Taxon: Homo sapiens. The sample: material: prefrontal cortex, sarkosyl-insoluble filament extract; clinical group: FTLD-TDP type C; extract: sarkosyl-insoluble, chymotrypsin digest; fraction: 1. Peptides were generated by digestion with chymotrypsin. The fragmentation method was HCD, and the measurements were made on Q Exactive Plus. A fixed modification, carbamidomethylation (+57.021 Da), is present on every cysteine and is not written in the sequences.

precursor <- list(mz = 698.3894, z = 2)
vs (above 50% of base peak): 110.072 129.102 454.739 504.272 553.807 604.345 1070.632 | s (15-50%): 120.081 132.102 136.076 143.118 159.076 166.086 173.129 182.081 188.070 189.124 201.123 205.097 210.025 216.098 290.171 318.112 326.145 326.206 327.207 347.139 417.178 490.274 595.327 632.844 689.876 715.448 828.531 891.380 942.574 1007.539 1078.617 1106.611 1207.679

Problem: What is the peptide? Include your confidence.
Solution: {"STHQNIRAVVTGL": "99%"}

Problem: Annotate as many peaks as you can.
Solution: 604.35 is y11++; 504.27 is b9++; 110.07 is Imm-H; 553.81 is b10++; 1070.63 is y10; 454.74 is b8++; 942.57 is y9; 1106.61 is b10; 201.12 is internal VT; 290.17 is y3; 159.08 is internal TG; 326.15 is b3; 189.12 is y2; 1007.54 is b9; 595.33 is b11-H2O++; 132.10 is y1; 632.84 is b12++; 1207.68 is y11; 173.13 is internal VT-CO; 715.45 is y7; 689.88 is precursor-NH3++; 828.53 is y8; 1078.62 is a10

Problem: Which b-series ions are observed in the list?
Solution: b3, b8, b9, b10 and b12.

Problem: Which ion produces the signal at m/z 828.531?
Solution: m/z 828.531 is y8: the last 8 residues (IRAVVTGL), charge 1+.